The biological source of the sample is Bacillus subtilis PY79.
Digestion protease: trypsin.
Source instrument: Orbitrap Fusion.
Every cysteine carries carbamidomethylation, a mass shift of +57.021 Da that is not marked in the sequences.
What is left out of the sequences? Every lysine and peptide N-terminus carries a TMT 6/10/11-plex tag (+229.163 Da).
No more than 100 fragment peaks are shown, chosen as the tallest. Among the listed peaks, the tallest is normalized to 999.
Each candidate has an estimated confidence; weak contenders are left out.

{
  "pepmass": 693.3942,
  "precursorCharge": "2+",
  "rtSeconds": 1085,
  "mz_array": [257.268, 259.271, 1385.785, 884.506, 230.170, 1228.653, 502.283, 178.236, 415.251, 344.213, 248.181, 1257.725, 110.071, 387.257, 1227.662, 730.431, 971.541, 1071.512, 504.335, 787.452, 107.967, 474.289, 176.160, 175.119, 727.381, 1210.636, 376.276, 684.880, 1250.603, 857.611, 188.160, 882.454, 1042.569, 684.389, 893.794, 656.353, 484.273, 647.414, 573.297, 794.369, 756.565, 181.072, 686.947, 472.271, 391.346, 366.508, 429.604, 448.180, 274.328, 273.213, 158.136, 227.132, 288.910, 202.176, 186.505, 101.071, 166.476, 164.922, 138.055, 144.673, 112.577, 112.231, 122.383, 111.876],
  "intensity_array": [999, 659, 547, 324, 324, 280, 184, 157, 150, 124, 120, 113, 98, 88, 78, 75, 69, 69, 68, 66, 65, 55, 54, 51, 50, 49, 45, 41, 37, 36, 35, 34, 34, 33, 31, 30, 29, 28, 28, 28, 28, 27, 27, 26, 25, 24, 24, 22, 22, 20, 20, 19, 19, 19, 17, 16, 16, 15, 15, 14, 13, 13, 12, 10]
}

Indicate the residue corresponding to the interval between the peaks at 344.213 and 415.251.
The gap equals 71.038 and corresponds to alanine (A), which has a residue mass of 71.037.

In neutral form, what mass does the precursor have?
1384.774 Da = 2 × (m/z − 1.00728).

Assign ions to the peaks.
y2 +KQ	504.34
y4 +PE	730.43
y5 +G	787.45
y6 +P	884.51
y7 +S	971.54
y8 +A	1042.57
b1 +N	344.21
b2 +A	415.25
b3 +S	502.28
b5 +PG	656.35
b7 +PE	882.45
b3-H2O	484.27
a2	387.26
a3	474.29
prec-H2O++	684.39
prec-NH3++	684.88
prec	1385.79
Imm-Q	101.07
intact tag	230.17

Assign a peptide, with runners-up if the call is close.
#1 NASPGPEKQ 0.99

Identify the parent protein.
Uncharacterized protein YhcC (yhcC, P54587), residues 24 to 32.

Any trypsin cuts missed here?
Number missed: 1, directly after K8.

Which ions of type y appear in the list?
y2, y4, y5, y6, y7 and y8.